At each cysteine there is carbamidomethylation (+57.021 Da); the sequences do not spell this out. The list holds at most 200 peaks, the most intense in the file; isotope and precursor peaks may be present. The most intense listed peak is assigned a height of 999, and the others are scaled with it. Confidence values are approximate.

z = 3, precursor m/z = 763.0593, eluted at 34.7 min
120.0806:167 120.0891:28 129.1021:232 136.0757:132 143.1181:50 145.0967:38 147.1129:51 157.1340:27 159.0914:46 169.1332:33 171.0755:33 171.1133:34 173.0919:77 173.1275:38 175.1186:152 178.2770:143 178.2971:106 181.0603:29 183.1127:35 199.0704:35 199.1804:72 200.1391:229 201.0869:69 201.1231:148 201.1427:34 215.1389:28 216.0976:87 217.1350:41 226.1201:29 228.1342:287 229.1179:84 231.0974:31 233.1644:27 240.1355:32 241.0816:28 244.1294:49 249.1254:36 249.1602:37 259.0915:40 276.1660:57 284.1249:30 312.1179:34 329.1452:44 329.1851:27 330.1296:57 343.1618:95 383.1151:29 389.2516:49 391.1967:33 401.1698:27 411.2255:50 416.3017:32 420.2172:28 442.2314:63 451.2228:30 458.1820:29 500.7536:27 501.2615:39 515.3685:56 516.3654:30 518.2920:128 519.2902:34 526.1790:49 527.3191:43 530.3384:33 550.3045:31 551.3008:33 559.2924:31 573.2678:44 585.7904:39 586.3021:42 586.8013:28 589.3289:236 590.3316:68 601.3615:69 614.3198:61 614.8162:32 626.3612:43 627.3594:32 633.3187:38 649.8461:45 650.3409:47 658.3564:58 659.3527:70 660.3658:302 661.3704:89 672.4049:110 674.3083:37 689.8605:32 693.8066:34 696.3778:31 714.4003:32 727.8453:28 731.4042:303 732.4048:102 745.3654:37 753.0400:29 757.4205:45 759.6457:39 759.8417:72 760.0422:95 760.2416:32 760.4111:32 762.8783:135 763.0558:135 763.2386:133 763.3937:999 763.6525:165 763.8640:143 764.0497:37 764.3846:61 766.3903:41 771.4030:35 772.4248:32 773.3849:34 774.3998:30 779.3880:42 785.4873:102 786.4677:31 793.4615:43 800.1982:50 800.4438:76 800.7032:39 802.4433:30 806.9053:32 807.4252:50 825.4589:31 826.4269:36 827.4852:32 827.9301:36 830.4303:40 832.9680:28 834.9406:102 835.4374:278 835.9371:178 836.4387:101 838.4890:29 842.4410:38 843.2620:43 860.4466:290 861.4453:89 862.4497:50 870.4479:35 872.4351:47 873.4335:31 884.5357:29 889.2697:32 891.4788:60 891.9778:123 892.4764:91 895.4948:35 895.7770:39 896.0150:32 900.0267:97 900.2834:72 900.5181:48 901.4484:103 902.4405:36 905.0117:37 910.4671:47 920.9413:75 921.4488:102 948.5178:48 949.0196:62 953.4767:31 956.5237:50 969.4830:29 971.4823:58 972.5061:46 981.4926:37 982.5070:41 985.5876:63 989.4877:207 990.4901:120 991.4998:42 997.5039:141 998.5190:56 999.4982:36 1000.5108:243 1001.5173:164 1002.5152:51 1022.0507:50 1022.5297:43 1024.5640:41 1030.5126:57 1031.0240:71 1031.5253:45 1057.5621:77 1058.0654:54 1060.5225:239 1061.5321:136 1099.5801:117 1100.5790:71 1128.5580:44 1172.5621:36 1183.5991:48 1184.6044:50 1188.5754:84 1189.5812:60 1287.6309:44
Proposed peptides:
  NLDVMKEAVVQAEEAAAEITR, secure
PTMs: none
Elemental formula: C96H163N27O35S
Calculated mass: 2286.1526 Da
Matched intensity: 40%
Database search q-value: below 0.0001
Measured neutral mass: 2286.156 Da
Order not fixed by the main ion series: N1-L2, K6-A8
What each peak is: 731.4042 [y7], 660.3658 [y6], 860.4466 [y8], 228.1342 [b2], 1000.5108 [b9], 1060.5225 [y10], 589.3289 [y5], 200.1391 [a2], 989.4877 [y9], 1001.5173 [b9+i], 175.1186 [y1], 201.1231 [LD-CO internal], 997.5039 [b19-H2O²⁺], 1061.5321 [y10+i], 763.0558 [precursor³⁺], 518.2920 [y4], 990.4901 [y9+i], 1099.5801 [b10], 901.4484 [b8], 732.4048 [y7+i], 343.1618 [b3], 661.3704 [y6+i], 861.4453 [y8+i], 1188.5754 [y11], 229.1179 [LD internal], 173.0919 [EA-CO internal], 1100.5790 [b10+i], 201.0869 [EA internal], 590.3316 [y5+i], 442.2314 [b4], 614.3198 [b11²⁺], 1189.5812 [y11+i], 971.4823 [y9-H2O], 330.1296 [AEE internal], 1030.5126 [y19²⁺], 276.1660 [y2], 1002.5152 [b9+2i], 143.1181 [AV-CO internal], 862.4497 [y8+2i], 389.2516 [y3], 649.8461 [b12²⁺], 329.1452 [QAE internal], 573.2678 [b5], 991.4998 [y9+2i], 982.5070 [b9-H2O], 259.0915 [EE internal], 501.2615 [y4-NH3], 585.7904 [y11-H2O²⁺], 842.4410 [y8-H2O], 312.1179 [AEE-H2O internal], 519.2902 [y4+i], 171.1133 [AV internal], 201.1427 [a2+i], 614.8162 [b11²⁺+i], 231.0974 [EE-CO internal], 451.2228 [b8²⁺], 241.0816 [EE-H2O internal], 215.1389 [IT internal], 500.7536 [b9²⁺]

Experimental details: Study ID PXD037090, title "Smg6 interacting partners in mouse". The sample analysed here came from Mus musculus. The sample: material: chromatoid body from testis; genotype: Smg6 germ-cell conditional knockout (Ngn3-Cre); extract: DDX4 immunoprecipitation (chromatoid body isolation). Proteolysis was carried out with trypsin. These are HCD spectra acquired on LTQ Orbitrap Elite.